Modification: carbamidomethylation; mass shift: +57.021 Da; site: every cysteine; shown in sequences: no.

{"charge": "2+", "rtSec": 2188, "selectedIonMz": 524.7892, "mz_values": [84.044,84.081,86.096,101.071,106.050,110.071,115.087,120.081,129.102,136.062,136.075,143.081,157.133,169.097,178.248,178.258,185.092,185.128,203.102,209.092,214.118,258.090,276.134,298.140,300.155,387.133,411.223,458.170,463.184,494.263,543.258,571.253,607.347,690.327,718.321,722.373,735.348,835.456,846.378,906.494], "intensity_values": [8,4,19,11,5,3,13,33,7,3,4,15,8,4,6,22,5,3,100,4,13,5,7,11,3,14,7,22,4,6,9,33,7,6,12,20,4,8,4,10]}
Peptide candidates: {"AAALDIAM(+31.99)IK": "90%"}
Theoretical neutral mass: 1047.5634 Da
Precursor mass error: +0.4 ppm
Intensity explained: 27%
Cleavages seen: 5 of 9
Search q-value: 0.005
Protein match: Acyl-CoA dehydrogenase family member 10 (ACAD10, Q6JQN1)
Protein positions: 988-997
Residues whose order the peaks leave open: A7-K10
Annotation:
84.081: immonium K-NH3
86.096: immonium L/I
115.087: a2+
129.102: y1-H2O+
143.081: b2+
214.118: b3+
300.155: int. ALD
463.184: int. DIAM(+31.99)
494.263: y4+
607.347: y5+
722.373: y6+
835.456: y7+
906.494: y8+

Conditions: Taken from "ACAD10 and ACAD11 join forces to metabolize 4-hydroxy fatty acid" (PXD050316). Sample organism: Homo sapiens. The sample: material: cell lysate affinity pull-down; extract: anti-HA pull-down. Cleaved with trypsin. The fragmentation method was HCD, and the measurements were made on Orbitrap Fusion Lumos.